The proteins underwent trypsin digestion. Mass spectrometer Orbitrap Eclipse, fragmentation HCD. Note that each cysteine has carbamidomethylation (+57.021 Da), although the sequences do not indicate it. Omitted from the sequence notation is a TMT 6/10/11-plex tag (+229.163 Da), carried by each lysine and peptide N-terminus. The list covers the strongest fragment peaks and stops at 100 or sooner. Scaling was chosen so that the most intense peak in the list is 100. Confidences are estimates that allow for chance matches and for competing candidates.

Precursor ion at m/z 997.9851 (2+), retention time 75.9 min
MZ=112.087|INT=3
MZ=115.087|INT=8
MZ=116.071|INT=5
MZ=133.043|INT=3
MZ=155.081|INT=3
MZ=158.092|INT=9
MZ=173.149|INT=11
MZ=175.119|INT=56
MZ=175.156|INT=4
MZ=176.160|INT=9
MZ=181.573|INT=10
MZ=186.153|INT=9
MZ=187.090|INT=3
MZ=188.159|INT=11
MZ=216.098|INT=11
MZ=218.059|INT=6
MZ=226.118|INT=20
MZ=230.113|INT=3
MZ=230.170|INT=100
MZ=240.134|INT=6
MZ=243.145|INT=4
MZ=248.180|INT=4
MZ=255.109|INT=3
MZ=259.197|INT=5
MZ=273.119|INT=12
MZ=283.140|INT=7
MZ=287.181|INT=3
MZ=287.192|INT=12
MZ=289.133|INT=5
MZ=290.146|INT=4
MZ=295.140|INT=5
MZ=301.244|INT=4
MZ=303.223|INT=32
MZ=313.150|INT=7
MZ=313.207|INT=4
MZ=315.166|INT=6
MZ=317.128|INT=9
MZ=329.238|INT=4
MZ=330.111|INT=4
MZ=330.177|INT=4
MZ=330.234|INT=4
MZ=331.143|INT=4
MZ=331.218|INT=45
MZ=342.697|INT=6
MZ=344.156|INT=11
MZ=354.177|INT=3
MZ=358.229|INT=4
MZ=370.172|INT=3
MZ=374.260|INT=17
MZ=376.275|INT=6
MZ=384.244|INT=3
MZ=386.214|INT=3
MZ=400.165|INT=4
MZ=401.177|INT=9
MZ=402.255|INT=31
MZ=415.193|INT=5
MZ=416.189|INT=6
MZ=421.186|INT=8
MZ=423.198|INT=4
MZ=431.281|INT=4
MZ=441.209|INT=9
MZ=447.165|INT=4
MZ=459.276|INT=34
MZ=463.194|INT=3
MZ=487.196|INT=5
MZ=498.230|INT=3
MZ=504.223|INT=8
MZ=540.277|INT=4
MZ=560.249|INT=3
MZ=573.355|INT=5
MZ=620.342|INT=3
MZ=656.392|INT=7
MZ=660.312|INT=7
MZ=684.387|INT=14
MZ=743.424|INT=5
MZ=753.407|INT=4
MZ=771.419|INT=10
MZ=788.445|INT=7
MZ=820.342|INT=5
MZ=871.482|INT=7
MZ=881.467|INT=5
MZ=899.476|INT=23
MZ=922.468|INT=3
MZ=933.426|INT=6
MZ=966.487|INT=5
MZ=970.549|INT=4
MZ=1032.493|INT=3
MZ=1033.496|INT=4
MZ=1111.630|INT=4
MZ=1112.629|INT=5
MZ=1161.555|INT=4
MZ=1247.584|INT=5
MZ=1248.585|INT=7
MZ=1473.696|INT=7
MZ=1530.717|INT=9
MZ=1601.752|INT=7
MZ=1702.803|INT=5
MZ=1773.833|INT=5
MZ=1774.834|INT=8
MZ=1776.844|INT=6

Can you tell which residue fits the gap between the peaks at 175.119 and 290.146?
Subtraction gives 115.027, which matches the residue mass of aspartate (D) (115.027).

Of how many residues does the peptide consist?
A total of 16 residues.

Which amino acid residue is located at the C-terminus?
Arginine, R.

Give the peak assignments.
175.12 (y1 +R), 290.15 (y2 +D), 421.19 (y3 +M), 331.22 (b1 +T), 402.26 (b2 +A), 459.28 (b3 +G), 684.39 (b5 +PQ), 771.42 (b6 +S), 899.48 (b7 +Q), 1111.63 (b9 +VL), 158.09 (y1-17), 273.12 (y2-17), 504.22 (y4-64), 660.31 (y6-64), 820.34 (y7-64), 933.43 (y8-64), 1032.49 (y9-64), 1247.58 (y11-64), 384.24 (b2-18), 753.41 (b6-18), 881.47 (b7-18), 303.22 (a1), 374.26 (a2), 431.28 (a3), 656.39 (a5), 743.42 (a6), 871.48 (a7), 226.12 (int. AGP), 283.14 (int. GPQ), 295.14 (int. PQS-18), 313.15 (int. PQS), 315.17 (int. SQV), 317.13 (int. CGV), 331.14 (int. LCG), 344.16 (int. QSQ), 354.18 (int. AGPQ), 370.17 (int. GPQS), 441.21 (int. PQSQ), 540.28 (int. PQSQV), 112.09 (immonium R-17), 133.04 (immonium C(cam)), 230.17 (whole tag), 1033.50 (y9-64 13C), 1112.63 (b9 13C), 1248.59 (y11-64 13C)

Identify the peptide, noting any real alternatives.
TAGPQSQVLCGVM(ox)MDR [95%]

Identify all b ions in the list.
b1, b2, b3, b5, b6, b7 and b9.

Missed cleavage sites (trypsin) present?
No.

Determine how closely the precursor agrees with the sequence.
-1.5 ppm, based on a calculated m/z of 997.9866.

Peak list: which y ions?
y1, y2 and y3.